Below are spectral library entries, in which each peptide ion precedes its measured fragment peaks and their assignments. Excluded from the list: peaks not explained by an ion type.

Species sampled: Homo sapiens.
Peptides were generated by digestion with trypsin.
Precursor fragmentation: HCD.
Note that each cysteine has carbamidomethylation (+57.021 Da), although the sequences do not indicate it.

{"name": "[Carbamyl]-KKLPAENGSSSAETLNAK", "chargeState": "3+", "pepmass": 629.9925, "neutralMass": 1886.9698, "data": [[675.367, 999, "y6+"], [746.402, 980, "y7+"], [833.439, 949, "y8+"], [920.469, 794, "y9+"], [546.324, 691, "y5+"], [332.193, 409, "y3+"], [1007.507, 321, "y10+"], [129.102, 288, "y1-H2O+"], [175.071, 236, "internal-SS"], [147.113, 228, "y1+"], [218.150, 220, "y2+"], [445.278, 203, "y4+"], [159.076, 186, "internal-SA"], [484.758, 181, "b9++"], [475.753, 165, "b9-H2O++"], [824.475, 165, "b7+"], [131.081, 160, "internal-SA-CO"], [412.730, 158, "b7++"], [657.366, 150, "y6-H2O+"], [141.102, 147, "internal-PA-CO"], [157.060, 141, "internal-SS-H2O"], [169.097, 137, "internal-PA"], [881.485, 136, "b8+"], [298.140, 135, "internal-PAE"]]}
Conf.: very likely, 90%

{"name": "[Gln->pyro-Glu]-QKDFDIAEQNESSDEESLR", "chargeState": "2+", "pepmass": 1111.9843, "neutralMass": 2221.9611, "data": [[1493.626, 999, "y13+"], [617.255, 597, "b5+"], [1165.494, 537, "y10+"], [922.405, 444, "y8+"], [1293.547, 435, "y11+"], [1103.487, 426, "prec-NH3++"], [730.337, 352, "b6+"], [1422.602, 351, "y12+"], [1051.456, 349, "y9+"], [633.318, 325, "y5+"], [1606.729, 262, "y14+"], [502.228, 260, "b4+"], [355.161, 257, "b3+"], [375.235, 226, "y3+"], [835.379, 224, "y7+"], [1102.983, 222, "prec-H2O++"], [748.353, 111, "y6+"], [1276.536, 110, "y11-NH3+"], [702.349, 106, "a6+"], [930.415, 105, "b8+"], [599.250, 104, "b5-H2O+"], [712.326, 102, "b6-H2O+"], [1590.643, 87, "b14+"], [801.377, 86, "b7+"], [240.134, 83, "b2+"], [504.276, 74, "y4+"], [263.102, 67, "internal-DF"]]}
Conf.: near certain, 99%